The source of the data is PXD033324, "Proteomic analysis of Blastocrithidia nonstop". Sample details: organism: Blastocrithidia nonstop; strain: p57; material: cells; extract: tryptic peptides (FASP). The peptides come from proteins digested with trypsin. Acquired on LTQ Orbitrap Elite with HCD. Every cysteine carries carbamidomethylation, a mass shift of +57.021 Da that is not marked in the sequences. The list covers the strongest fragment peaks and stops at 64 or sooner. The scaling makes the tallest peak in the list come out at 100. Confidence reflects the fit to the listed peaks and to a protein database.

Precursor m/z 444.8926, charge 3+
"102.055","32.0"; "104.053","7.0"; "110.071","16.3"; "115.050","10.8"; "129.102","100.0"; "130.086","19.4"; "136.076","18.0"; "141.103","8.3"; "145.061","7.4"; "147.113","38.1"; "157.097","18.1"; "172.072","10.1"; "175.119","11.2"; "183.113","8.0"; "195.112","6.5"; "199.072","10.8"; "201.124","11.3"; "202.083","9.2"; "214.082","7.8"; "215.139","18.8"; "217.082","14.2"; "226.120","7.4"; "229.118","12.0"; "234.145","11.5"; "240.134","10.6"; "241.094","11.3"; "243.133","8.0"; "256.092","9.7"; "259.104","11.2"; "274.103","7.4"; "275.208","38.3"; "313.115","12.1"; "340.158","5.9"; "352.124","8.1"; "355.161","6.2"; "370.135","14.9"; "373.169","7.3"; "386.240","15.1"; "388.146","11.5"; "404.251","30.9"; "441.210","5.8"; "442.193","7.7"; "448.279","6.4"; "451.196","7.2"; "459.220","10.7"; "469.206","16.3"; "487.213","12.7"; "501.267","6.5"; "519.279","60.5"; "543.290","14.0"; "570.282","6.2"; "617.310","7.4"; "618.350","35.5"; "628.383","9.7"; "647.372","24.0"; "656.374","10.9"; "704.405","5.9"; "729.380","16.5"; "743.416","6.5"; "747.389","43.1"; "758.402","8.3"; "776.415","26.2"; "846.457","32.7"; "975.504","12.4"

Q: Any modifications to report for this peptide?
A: Yes, specifically deamidation on N10.

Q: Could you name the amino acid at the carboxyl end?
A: Residue: lysine (K).

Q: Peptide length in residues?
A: 13 residues.

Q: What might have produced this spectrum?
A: VGGGSEVEVN[Deamidated]EKK - secure

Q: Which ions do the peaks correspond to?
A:
102.055 → imm E
115.050 → GG internal
129.102 → a2
130.086 → y1-NH3
145.061 → GS internal
147.113 → y1
157.097 → b2
172.072 → GGG internal
199.072 → SE-H2O internal
201.124 → EV-CO internal
202.083 → GGS internal
217.082 → SE internal
229.118 → EV internal
256.092 → GSE-H2O internal
259.104 → GGGS internal
274.103 → GSE internal
275.208 → y2
340.158 → b5-H2O
355.161 → N[Deamidated]EK-H2O internal
373.169 → N[Deamidated]EK internal
386.240 → y3-H2O
404.251 → y3
459.220 → a6
469.206 → b6-H2O
487.213 → b6
501.267 → y4-H2O
519.279 → y4
618.350 → y5
729.380 → y6-H2O
747.389 → y6
846.457 → y7
975.504 → y8